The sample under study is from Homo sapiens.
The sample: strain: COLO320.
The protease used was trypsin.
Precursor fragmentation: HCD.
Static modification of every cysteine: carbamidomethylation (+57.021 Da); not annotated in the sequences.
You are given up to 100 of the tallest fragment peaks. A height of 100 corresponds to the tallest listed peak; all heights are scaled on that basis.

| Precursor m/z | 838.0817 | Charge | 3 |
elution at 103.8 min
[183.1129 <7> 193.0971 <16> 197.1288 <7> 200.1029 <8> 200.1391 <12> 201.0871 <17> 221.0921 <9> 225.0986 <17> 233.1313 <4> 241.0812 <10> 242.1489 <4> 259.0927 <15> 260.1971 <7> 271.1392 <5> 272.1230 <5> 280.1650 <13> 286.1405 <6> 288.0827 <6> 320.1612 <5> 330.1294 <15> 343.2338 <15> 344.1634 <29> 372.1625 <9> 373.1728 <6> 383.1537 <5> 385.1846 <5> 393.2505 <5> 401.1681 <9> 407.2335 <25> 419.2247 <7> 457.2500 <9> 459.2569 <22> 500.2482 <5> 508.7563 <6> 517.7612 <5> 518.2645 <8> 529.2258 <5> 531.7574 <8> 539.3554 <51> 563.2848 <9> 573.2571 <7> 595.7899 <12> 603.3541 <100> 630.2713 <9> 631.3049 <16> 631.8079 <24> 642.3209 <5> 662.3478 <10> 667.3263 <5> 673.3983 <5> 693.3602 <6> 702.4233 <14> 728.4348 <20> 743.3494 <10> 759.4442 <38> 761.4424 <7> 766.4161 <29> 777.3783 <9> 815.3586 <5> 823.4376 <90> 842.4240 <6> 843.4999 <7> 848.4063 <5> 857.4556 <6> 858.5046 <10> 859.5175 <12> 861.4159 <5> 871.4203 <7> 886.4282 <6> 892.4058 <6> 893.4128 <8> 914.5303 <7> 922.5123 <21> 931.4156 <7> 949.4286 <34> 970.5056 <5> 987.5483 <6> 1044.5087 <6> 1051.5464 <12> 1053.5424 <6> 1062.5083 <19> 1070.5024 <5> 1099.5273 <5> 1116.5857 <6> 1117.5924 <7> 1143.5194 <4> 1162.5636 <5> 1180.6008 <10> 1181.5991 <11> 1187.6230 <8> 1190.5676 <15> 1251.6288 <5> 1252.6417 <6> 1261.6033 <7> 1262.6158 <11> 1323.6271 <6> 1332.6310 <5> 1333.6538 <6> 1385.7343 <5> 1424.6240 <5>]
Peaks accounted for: 260.1971: y(2) +IK, 407.2335: y(3) +M(ox), 603.3541: y(5) +PV, 766.4161: y(6) +Y, 823.4376: y(7) +G, 922.5123: y(8) +V, 1051.5464: y(9) +E, 1180.6008: y(10) +E, 1251.6288: y(11) +A, 221.0921: b(2) +GY, 320.1612: b(3) +V, 563.2848: b(5) +KD, 662.3478: b(6) +V, 777.3783: b(7) +D, 892.4058: b(8) +D, 949.4286: b(9) +G, 1062.5083: b(10) +L, 531.7574: b(10)^2+, 1190.5676: b(11) +Q, 595.7899: b(11)^2+, 1261.6033: b(12) +A, 631.3049: b(12)^2+, 1332.6310: b(13) +A, 343.2338: y(3)-CH4SO, 539.3554: y(5)-CH4SO, 702.4233: y(6)-CH4SO, 759.4442: y(7)-CH4SO, 858.5046: y(8)-CH4SO, 987.5483: y(9)-CH4SO, 517.7612: y(9)-NH3^2+, 1187.6230: y(11)-CH4SO, 931.4156: b(9)-H2O, 1044.5087: b(10)-H2O, 193.0971: a(2), 197.1288: internal PV, 200.1029: internal QA, 201.0871: internal AE, 241.0812: internal EE-H2O, 242.1489: internal LQ, 259.0927: internal EE, 271.1392: internal QAA, 272.1230: internal AAE, 286.1405: internal DGL, 288.0827: internal DDG, 330.1294: internal DVD, 344.1634: internal PVM(ox), 401.1681: internal DDGL, 457.2500: internal PVM(ox)I, 631.8079: b(12)^2+ M+1, 1181.5991: y(10) M+1, 1252.6417: y(11) M+1
Proposed peptide: GYVKDVDDGLQAAEEVGYPVM(ox)IK (confidence 99%)
Modifications: oxidation on M21
Molecular formula: C111H174N26O38S
Monoisotopic mass: 2511.2203 Da
Explained intensity: 70%
Backbone bonds with an ion: 18 of 22
From protein: Acetyl-CoA carboxylase 1 (ACACA, Q13085)
Position in protein: 289-311
Residues whose order the peaks leave open: G1-Y2, K4-D5, P19-V20, I22-K23